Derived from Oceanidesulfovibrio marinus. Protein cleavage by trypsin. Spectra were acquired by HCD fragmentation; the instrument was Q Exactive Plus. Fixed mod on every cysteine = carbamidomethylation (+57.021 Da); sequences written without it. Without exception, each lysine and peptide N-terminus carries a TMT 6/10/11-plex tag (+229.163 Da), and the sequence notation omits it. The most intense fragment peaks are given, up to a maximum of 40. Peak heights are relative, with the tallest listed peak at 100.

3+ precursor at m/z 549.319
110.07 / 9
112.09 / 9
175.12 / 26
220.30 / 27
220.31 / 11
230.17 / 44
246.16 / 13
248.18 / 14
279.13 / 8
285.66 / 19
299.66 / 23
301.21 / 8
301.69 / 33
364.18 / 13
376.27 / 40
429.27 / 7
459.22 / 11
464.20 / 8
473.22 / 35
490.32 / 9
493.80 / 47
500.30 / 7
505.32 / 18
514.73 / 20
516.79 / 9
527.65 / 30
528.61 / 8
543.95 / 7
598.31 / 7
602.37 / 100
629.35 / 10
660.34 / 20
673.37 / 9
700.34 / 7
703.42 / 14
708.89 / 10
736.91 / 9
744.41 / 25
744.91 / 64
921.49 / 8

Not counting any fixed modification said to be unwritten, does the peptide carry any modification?
None to report.

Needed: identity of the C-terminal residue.
Arginine (R)

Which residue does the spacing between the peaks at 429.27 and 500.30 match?
Gap: 71.03 | Match: alanine (A) | Residue mass: 71.04

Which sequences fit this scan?
AQAEKPPFSGR
Est. probability: 99%

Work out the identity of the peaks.
imm. R-NH3 112.09, y1 175.12, cleaved tag 230.17, b1 301.21, b2 429.27, b5++ 493.80, b3 500.30, b4 629.35, y6 660.34, y10++ 673.37

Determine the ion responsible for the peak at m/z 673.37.
The annotation at m/z 673.37 is y10++, which stands for the last 10 residues (QAEKPPFSGR), charge 2+.

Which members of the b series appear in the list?
b1, b2, b3, b4 and b5.

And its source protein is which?
Alpha-2-macroglobulin family protein (E8L03_03960, A0ABX6NE97), residues 1615 to 1625 (not unique: other genes encoding it, 1).

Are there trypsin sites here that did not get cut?
Zero missed sites.